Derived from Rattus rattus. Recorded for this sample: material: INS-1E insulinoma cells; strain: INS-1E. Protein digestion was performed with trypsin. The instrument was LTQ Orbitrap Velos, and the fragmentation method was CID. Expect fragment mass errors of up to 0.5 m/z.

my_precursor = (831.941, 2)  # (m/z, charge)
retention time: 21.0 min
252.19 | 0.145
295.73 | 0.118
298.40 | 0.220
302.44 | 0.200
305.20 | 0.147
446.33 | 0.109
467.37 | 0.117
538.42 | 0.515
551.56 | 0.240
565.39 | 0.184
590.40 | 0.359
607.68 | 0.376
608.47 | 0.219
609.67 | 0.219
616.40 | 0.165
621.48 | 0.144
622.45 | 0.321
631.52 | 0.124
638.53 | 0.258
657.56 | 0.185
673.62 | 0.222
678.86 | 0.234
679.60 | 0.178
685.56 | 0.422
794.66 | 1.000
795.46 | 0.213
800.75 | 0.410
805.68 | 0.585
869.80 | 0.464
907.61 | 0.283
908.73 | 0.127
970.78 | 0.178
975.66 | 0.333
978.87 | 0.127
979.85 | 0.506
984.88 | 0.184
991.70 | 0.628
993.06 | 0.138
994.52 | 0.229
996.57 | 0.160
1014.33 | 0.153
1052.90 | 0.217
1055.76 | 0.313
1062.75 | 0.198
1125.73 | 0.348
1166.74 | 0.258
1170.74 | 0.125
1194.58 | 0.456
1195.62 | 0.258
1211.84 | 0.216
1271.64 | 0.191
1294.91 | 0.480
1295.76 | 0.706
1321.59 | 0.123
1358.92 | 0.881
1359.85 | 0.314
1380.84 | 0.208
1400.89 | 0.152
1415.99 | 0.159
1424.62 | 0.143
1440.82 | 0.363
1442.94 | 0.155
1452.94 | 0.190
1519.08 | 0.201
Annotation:
mz,ion
538.42,y2
590.40,b3-H2O
608.47,b3
679.60,b4
685.56,y3
794.66,b5
869.80,y5
907.61,b6
908.73,b6 iso1
1055.76,y7
1125.73,b8
1170.74,y8
Proposed sequence: (itraq8)-STDADLAM(ox)SK(itraq8) - 0.99
Modifications: an iTRAQ 8-plex tag on the N-terminus, oxidation on M8 and an iTRAQ 8-plex tag on K10 | Formula: C55[13C]14H119N17[15N]2O25S | Calculated monoisotopic mass: 1661.8756 Da | Explained intensity: 24% | Precursor neutral mass: 1661.867 Da | Order not fixed by the main ion series: S1-T2, S9-K10